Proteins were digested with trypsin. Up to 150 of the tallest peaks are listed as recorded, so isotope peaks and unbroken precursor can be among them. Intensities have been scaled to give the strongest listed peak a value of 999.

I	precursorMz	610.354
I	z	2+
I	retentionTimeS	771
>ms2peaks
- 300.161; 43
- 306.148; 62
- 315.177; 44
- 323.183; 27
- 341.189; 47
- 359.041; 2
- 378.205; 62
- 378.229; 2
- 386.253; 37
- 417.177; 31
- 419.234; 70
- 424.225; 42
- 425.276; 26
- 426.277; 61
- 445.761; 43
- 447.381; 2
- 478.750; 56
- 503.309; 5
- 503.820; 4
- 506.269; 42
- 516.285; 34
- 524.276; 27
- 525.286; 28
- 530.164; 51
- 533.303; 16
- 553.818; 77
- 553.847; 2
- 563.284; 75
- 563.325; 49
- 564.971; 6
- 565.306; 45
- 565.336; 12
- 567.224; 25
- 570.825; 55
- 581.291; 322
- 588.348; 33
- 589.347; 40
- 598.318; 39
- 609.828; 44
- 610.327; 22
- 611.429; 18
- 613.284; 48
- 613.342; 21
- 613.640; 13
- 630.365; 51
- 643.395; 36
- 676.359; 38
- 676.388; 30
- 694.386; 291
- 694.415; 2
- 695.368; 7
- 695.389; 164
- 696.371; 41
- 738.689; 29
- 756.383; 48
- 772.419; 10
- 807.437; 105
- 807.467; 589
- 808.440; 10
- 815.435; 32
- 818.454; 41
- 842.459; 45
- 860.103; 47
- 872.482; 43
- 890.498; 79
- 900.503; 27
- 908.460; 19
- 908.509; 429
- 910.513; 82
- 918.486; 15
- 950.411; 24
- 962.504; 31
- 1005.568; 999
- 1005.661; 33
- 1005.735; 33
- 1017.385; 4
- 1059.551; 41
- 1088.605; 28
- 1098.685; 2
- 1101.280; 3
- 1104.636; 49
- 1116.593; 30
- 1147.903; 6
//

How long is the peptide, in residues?
Peptide length = 11 residues.

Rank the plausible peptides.
  LTPTLIGFTEK, probability 99%

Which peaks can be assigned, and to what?
* 306.15 = int. GFT
* 419.23 = int. IGFT
* 425.28 = int. PTLI
* 445.76 = y8-H2O++
* 506.27 = y4-H2O
* 524.28 = y4
* 553.82 = y10++
* 563.28 = y5-H2O
* 581.29 = y5
* 676.36 = y6-H2O
* 694.39 = y6
* 695.39 = y6 isotope
* 807.47 = y7
* 890.50 = y8-H2O
* 908.51 = y8
* 1005.57 = y9
* 1088.61 = y10-H2O

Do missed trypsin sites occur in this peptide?
It has none.

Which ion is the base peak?
The peak at m/z 1005.568 belongs to y9, i.e. the last 9 residues (PTLIGFTEK), charge 1+.

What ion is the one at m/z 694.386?
The peak at m/z 694.386 comes from y6, that is, the last 6 residues (IGFTEK), charge 1+.

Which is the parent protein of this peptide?
HSP70 (HSP110c, Q56DP0), residues 34 to 44.